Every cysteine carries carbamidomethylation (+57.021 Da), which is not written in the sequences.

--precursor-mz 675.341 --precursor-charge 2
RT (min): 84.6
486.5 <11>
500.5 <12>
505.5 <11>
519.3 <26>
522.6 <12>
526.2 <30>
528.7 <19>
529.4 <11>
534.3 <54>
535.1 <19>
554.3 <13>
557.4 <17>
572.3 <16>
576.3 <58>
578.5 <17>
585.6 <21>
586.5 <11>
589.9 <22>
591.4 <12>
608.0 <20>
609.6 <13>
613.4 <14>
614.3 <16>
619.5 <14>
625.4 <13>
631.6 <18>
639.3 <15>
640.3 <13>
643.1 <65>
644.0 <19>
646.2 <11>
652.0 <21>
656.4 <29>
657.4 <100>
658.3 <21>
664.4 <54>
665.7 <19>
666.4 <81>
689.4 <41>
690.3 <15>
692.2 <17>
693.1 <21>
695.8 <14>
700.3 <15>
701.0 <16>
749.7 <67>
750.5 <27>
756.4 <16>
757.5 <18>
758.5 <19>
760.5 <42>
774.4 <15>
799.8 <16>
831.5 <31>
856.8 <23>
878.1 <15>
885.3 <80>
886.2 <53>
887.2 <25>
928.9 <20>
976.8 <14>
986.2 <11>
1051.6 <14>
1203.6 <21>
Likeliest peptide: EHVDRHGCIVK [0.80]
Neutral mass: 1348.667 Da
Fragment assignments:
666.4 → prec-H2O²⁺
576.3 → y5
831.5 → b7
519.3 → y4
1203.6 → b10
756.4 → b6-H2O
774.4 → b6

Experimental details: The biological source of the sample is Homo sapiens. Sample details: material: carotid atherosclerotic plaque tissue; clinical group: carotid atherosclerosis; method: SDS-PAGE in-gel tryptic digest, label-free LC-MS/MS; fraction: gel band 9. Protein cleavage by trypsin. How were the ions fragmented? By CID. Fragment masses are of low resolution, good to about 0.5 m/z.